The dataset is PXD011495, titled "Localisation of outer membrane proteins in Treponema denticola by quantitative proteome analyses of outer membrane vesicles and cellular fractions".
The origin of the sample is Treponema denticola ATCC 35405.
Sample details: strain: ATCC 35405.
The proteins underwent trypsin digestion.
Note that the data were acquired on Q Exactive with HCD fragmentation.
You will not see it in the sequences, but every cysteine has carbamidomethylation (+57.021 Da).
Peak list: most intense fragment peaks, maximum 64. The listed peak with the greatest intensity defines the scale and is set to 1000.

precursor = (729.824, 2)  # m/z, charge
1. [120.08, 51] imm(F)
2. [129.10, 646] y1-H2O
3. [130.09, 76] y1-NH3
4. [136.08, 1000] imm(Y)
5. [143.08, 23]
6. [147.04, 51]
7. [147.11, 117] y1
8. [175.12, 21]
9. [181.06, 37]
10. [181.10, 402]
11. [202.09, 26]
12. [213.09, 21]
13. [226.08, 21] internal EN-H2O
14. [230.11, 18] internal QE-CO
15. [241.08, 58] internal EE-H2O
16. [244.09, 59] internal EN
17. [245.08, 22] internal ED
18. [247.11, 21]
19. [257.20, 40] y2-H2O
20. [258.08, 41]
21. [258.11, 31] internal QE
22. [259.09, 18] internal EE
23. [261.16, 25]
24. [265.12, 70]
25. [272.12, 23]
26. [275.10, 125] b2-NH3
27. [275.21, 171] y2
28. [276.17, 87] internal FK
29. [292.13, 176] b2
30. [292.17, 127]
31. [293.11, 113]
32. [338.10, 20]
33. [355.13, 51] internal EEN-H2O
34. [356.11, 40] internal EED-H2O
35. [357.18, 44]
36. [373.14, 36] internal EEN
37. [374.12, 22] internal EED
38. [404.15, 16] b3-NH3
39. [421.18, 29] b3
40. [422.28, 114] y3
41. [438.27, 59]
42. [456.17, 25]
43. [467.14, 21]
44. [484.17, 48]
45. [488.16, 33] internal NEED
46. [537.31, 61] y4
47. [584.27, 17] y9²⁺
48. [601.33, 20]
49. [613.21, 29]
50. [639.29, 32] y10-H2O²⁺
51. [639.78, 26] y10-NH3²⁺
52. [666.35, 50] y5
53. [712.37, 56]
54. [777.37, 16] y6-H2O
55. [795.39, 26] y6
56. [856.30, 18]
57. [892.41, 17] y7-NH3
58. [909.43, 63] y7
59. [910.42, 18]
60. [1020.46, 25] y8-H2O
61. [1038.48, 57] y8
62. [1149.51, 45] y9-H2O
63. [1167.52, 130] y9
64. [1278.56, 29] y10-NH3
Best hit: YQEENEEDFKK
Confidence: confident
Close rivals: -
Modifications: none; Elemental formula: C63H91N15O25; Cleavages seen: 9 of 10; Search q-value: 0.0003; From protein: RNA-binding protein KhpB N-terminal domain-containing protein (TDE_2682, Q73J93); Species: Treponema denticola; Precursor neutral mass: 1457.633 Da